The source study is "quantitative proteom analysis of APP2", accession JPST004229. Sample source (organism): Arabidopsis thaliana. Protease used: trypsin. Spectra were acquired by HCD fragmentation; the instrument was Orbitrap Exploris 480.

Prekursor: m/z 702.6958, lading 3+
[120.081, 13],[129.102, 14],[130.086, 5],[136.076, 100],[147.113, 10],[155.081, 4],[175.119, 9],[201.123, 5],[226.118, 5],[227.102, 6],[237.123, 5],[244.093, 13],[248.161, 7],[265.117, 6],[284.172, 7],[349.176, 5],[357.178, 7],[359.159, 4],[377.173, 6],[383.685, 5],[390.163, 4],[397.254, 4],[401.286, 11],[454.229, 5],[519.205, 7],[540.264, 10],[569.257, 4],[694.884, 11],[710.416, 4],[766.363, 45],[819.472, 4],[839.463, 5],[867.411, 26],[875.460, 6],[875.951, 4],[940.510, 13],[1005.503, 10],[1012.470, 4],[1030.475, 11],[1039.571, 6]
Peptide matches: {"QDLPGALDDAAVTEALELHK": 0.99}
Calculated monoisotopic mass: 2105.0641 Da
Share of listed intensity explained: 23%
Bonds covered: 10 of 19
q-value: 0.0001
Source protein: ADP-ribosylation factor 3 (ARF3, P40940)
Organism: Arabidopsis thaliana
Order taken from the database: Q1-D2, G5-A11, A15-E17
Annotation: 129.10 -> y1-H2O | 130.09 -> y1-NH3 | 147.11 -> y1 | 244.09 -> b2 | 284.17 -> y2 | 357.18 -> b3 | 397.25 -> y3 | 454.23 -> b4 | 710.42 -> y6 | 839.46 -> y7 | 875.46 -> y17^2 | 940.51 -> y8 | 1039.57 -> y9